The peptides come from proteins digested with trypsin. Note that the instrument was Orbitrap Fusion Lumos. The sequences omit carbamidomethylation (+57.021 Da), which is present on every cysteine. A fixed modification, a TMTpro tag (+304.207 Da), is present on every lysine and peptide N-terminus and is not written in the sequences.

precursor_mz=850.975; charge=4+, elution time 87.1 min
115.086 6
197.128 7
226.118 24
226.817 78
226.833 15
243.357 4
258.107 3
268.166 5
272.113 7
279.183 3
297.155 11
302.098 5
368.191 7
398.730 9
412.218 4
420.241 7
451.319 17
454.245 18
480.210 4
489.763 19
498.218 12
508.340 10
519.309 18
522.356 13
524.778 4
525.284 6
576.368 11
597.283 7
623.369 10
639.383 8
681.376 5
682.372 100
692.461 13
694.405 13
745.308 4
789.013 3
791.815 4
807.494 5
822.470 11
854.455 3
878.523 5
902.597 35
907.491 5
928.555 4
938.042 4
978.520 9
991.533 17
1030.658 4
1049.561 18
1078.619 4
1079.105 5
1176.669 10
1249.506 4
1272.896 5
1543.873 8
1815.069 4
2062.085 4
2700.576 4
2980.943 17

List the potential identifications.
{"DVYPQAAPVADDVLVTFQHQPIGLAK": "near certain"}

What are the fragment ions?
- 268.166: internal APV
- 297.155: internal PQA
- 302.098: internal ADD
- 368.191: internal PQAA
- 420.241: b1
- 451.319: y1
- 498.218: internal PVADD
- 519.309: b2
- 522.356: y2
- 597.283: internal PVADDV
- 682.372: b3
- 692.461: y4
- 878.523: y13(2+)
- 902.597: y6
- 907.491: b5
- 978.520: b6
- 1030.658: y7
- 1049.561: b7
- 1176.669: y19(2+)

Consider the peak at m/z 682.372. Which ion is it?
The peak at m/z 682.372 belongs to b3, i.e. the first 3 residues (DVY), charge 1+.